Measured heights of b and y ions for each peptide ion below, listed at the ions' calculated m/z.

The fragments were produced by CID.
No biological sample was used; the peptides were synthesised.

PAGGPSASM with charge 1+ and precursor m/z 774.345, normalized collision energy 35
237.090 15 y2
283.140 76 b4
308.127 15 y3
380.193 76 b5
395.159 45 y4
467.225 151 b6
492.212 833 y5
538.262 999 b7
549.234 303 y6
606.255 515 y7
625.294 515 b8
677.292 136 y8

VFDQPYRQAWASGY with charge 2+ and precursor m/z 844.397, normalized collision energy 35
239.103 20 y2
247.144 10 b2
326.135 160 y3
362.171 60 b3
397.172 230 y4
490.230 110 b4
517.756 40 b8^2
551.259 10 y9^2
553.275 40 b9^2
583.251 300 y5
587.282 30 b5
599.786 50 y10^2
646.315 280 b10^2
654.288 100 y6
663.815 330 y11^2
681.833 739 b11^2
721.328 80 y12^2
725.349 869 b12^2
750.346 80 b6
753.860 929 b13^2
782.347 70 y7
794.863 30 y13^2
906.447 120 b7
938.448 140 y8
1034.505 180 b8
1101.511 40 y9
1105.542 779 b9
1198.564 410 y10
1291.622 999 b10
1326.623 30 y11
1362.659 649 b11
1441.650 30 y12
1449.691 20 b12

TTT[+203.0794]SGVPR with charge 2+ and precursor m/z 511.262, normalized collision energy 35
203.103 30 b2
272.172 80 y2
410.214 549 y6^2
428.262 10 y4
750.352 10 b6
819.421 999 y6

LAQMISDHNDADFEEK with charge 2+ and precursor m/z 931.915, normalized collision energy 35
276.155 50 y2
313.187 110 b3
405.198 40 y3
444.228 140 b4
552.266 480 y4
557.312 140 b5
610.247 10 y10^2
644.344 30 b6
653.763 30 y11^2
656.285 40 b12^2
667.293 220 y5
710.305 60 y12^2
729.820 30 b13^2
738.330 380 y6
759.371 60 b7
775.825 220 y13^2
794.341 30 b14^2
839.854 170 y14^2
853.357 160 y7
858.862 30 b15^2
875.373 150 y15^2
896.429 210 b8
967.400 280 y8
1010.472 120 b9
1104.459 460 y9
1125.499 350 b10
1196.536 160 b11
1219.486 300 y10
1306.518 999 y11
1311.563 609 b12
1419.602 240 y12
1458.632 190 b13
1550.643 120 y13
1587.674 350 b14
1716.717 130 b15

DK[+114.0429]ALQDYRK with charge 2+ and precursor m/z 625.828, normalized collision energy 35
271.650 20 b4^2
303.214 40 y2
358.172 80 b2
393.193 10 b6^2
429.209 110 b3
447.246 10 y7^2
466.277 380 y3
542.293 100 b4
552.775 50 b8^2
568.315 999 y8^2
581.304 190 y4
670.352 70 b5
709.363 210 y5
785.379 160 b6
822.447 240 y6
893.484 340 y7
948.442 20 b7
1104.543 30 b8

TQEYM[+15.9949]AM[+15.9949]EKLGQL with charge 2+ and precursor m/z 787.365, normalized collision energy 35
260.160 30 y2
317.182 70 y3
359.156 40 b3
430.266 70 y4
522.219 50 b4
558.361 200 y5
572.736 10 b9^2
608.291 60 y10^2
629.278 60 b10^2
657.789 120 b11^2
669.255 120 b5
672.812 70 y11^2
687.404 150 y6
721.818 999 b12^2
740.292 70 b6
834.439 130 y7
887.327 100 b7
905.476 230 y8
1016.370 160 b8
1052.511 190 y9
1144.465 170 b9
1215.575 150 y10
1257.549 240 b10
1314.570 160 b11

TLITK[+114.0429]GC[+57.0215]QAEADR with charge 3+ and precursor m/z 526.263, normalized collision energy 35
215.139 100 b2
328.223 30 b3
361.183 20 y3
425.180 10 y7^2
429.271 10 b4
453.690 80 y8^2
490.226 40 y4
508.763 10 b8^2
544.282 10 b9^2
561.263 40 y5
574.759 80 y9^2
625.283 350 y10^2
671.409 30 b5
681.825 999 y11^2
689.321 20 y6

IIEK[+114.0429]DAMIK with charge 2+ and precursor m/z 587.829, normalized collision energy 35
227.175 170 b2
260.197 80 y2
356.218 50 b3
391.237 110 y3
410.223 10 y6^2
462.274 190 y4
474.745 350 y7^2
514.776 10 b8^2
531.287 829 y8^2
577.301 210 y5
598.356 50 b4
713.383 110 b5
784.420 100 b6
819.439 330 y6
915.460 130 b7
948.482 999 y7
1028.544 280 b8
1061.566 50 y8

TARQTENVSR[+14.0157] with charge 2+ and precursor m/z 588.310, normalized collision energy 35
173.092 70 b2
189.135 270 y1
276.167 110 y2
329.193 380 b3
375.235 70 y3
401.196 50 b7^2
450.730 60 b8^2
457.252 130 b4
489.278 799 y4
494.246 719 b9^2
502.268 250 y8^2
537.786 140 y9^2
558.299 589 b5
618.321 160 y5
687.342 969 b6
719.368 559 y6
801.385 200 b7
847.427 829 y7
900.453 470 b8
987.485 999 b9

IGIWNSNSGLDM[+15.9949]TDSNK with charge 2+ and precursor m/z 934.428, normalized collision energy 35
284.197 70 b3
348.188 250 y3
463.215 160 y4
470.276 180 b4
542.235 10 y10^2
564.262 270 y5
584.319 180 b5
642.772 20 y12^2
671.351 70 b6
699.794 10 y13^2
711.298 529 y6
785.394 410 b7
792.833 999 y14^2
826.325 829 y7
849.375 210 y15^2
872.426 130 b8
877.886 100 y16^2
939.409 20 y8
996.430 739 y9
1042.532 140 b10
1083.462 699 y10
1157.559 300 b11
1197.505 509 y11
1284.537 749 y12
1304.594 70 b12
1398.580 639 y13
1405.642 50 b13
1520.669 220 b14
1584.659 100 y14
1607.701 20 b15
1721.744 50 b16

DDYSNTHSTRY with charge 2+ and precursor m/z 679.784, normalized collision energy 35
332.164 20 y5^2
338.182 40 y2
394.124 70 b3
439.230 120 y3
481.157 50 b4
483.225 170 y8^2
526.262 370 y4
564.757 999 y9^2
589.247 360 b10^2
595.199 30 b5
622.271 340 y10^2
663.321 300 y5
696.247 40 b6
764.369 170 y6
833.306 150 b7
878.411 130 y7
920.338 60 b8
965.444 170 y8
1021.386 20 b9
1128.507 20 y9

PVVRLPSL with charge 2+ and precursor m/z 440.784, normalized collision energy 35
132.102 10 y1
197.128 250 b2
219.134 20 y2
283.195 20 b5^2
296.197 30 b3
316.187 160 y3
331.721 100 b6^2
375.237 230 b7^2
429.271 50 y4
452.298 60 b4
565.382 220 b5
585.372 130 y5
684.440 999 y6
749.467 100 b7
783.509 130 y7